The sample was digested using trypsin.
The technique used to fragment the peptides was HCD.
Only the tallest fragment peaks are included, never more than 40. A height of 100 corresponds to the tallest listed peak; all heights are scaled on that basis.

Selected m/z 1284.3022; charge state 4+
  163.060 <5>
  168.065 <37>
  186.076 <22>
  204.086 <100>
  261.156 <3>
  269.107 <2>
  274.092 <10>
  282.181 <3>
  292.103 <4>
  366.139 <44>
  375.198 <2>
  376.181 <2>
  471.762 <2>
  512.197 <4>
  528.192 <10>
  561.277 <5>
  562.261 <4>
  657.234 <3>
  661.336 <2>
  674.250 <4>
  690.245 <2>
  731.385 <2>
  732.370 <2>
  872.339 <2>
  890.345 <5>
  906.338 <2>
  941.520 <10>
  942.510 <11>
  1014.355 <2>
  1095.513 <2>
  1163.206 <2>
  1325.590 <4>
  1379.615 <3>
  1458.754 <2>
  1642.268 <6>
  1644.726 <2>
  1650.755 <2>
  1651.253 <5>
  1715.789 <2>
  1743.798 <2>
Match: MHYDQSQPPYYNVTAMNVPIAVWNGGK with an N-glycan of about 2054 Da, composition not settled, probability 90%
Marked peaks: {"y3": 261.156, "y4": 375.198, "y5": 561.277, "y7": 731.385, "y9": 941.520, "b2": 269.107, "b7": 890.345, "b7-H2O": 872.339, "oxonium HexNAc-2H2O": 168.065, "oxonium HexNAc-H2O": 186.076, "oxonium HexNAc": 204.086, "oxonium HexHexNAc": 366.139, "oxonium HexHexNAcFuc": 512.197, "oxonium Hex2HexNAc": 528.192, "Y1++": 1642.268, "Y2++": 1743.798, "PIA internal": 282.181}